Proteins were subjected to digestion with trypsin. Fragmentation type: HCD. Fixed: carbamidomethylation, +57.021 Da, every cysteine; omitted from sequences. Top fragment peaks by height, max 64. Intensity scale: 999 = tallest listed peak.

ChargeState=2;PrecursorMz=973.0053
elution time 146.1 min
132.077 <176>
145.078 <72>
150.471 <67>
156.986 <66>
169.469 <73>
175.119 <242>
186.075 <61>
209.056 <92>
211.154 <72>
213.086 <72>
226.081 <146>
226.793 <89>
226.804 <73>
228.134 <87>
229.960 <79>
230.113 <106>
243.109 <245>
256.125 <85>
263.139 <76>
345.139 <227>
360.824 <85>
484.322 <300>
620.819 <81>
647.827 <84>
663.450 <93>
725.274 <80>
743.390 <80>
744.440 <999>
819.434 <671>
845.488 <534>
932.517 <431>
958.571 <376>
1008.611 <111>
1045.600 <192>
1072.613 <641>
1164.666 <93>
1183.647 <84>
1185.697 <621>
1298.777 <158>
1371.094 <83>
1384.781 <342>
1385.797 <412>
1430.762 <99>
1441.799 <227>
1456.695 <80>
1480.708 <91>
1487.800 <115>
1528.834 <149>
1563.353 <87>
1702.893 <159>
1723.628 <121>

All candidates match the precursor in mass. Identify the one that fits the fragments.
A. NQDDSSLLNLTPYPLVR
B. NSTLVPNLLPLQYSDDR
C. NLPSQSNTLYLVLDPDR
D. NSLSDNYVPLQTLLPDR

A, which is NQDDSSLLNLTPYPLVR. b and y ions with a match: 10 for A, 1 for B, 2 for C and 1 for D.

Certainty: 99%
Peak identities: 175.119 (y1); 226.081 (b2-NH3); 228.134 (internal LN); 243.109 (b2); 484.322 (y4); 744.440 (y6); 845.488 (y7); 958.571 (y8); 1072.613 (y9); 1185.697 (y10); 1298.777 (y11); 1702.893 (y15)